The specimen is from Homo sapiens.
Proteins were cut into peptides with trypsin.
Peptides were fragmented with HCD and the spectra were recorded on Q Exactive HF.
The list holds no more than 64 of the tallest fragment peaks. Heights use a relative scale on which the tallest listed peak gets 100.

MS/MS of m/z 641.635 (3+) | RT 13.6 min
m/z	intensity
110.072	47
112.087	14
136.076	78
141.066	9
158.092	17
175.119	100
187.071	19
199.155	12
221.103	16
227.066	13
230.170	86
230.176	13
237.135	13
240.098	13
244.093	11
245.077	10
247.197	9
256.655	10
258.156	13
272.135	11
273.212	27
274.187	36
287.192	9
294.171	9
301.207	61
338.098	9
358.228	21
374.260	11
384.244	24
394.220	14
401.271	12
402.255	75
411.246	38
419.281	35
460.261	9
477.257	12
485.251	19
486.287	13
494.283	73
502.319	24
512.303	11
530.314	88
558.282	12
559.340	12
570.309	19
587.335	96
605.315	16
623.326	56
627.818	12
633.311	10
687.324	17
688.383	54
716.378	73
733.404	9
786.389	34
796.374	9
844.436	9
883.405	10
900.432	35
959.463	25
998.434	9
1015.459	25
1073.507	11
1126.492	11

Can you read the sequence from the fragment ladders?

For the precursor at m/z 641.635 in charge state 3+, the neutral mass is 1921.883 Da.

From the C-terminus, the y series, with water plus one proton (19.018) as its origin:
y1 175.119: +156.101 = R
y2 274.187: +99.068 = V
y3 411.246: +137.059 = H
y4 558.282: +147.036 = M(+15.99)
y5 687.324: +129.042 = E
Final y -> MH+: 1235.57 = an open gap

From the N-terminus, the b series, with one proton (1.007) as its origin:
b1 301.207: +300.200 = A with the terminal +229.16
b2 402.255: +101.048 = T
b3 530.314: +128.059 = Q
b4 587.335: +57.021 = G
b5 716.378: +129.043 = E
b6 844.436: +128.058 = Q
b7 959.463: +115.027 = D
b8 1073.507: +114.044 = N

Between the cleavages of b 1073.507 and y 687.324, by the precursor mass: 163.07 = Y

Match: (+229.16)-ATQGEQDNYEM(+15.99)HVR, calculated mass 1921.879 Da.

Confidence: confident
Peak assignments: y1 175.12 | b4 587.34 | b3 530.31 | cleaved tag 230.17 | imm(Y) 136.08 | b2 402.26 | b5 716.38 | y4-CH4SO 494.28 | b1 301.21 | y5-CH4SO 623.33 | a5 688.38 | imm(H) 110.07 | y3 411.25 | y2 274.19 | y7-CH4SO 900.43 | y6-CH4SO 786.39 | a1 273.21 | b7 959.46 | y8-CH4SO 1015.46 | b2-H2O 384.24 | a3 502.32 | internal GE 187.07 | b4-NH3 570.31 | y5 687.32 | y1-NH3 158.09 | imm(R-NH3) 112.09 | y3-NH3 394.22 | internal HV 237.14 | a4 559.34 | y4 558.28 | a2 374.26 | b3-H2O 512.30 | b8 1073.51 | internal QD 244.09 | b6 844.44